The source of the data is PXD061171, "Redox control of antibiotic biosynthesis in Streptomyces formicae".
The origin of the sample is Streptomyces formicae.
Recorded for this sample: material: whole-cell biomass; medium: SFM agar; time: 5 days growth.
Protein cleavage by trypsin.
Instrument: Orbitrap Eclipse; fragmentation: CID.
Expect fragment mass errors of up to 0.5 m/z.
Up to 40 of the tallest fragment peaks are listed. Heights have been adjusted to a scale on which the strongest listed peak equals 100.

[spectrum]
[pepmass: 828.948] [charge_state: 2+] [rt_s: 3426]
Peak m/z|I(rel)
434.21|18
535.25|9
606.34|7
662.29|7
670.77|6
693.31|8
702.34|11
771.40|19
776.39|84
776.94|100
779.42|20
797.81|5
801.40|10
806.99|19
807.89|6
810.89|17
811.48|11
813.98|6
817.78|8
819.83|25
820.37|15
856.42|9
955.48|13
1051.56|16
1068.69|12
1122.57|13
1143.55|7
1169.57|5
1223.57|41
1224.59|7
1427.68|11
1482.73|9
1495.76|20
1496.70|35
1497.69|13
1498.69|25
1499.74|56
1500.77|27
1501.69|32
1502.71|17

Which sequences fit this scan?
[TMTpro]-ETASYVLTNGAAR
Assignment confidence: firm

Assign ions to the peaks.
702.34: y7, 801.40: y8, 1051.56: y10, 1122.57: y11, 1223.57: y12, 434.21: b1, 535.25: b2, 606.34: b3, 693.31: b4, 856.42: b5, 955.48: b6, 1068.69: b7, 1169.57: b8, 1482.73: b12, 819.83: p-H2O++, 1224.59: y12 iso1

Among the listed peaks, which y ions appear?
y7, y8, y10, y11 and y12.

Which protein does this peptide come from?
4-hydroxyphenylpyruvate dioxygenase (KY5_3070c, A0A291Q949), residues 63 to 75 (other genes whose proteins hold it: 1).

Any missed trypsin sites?
None.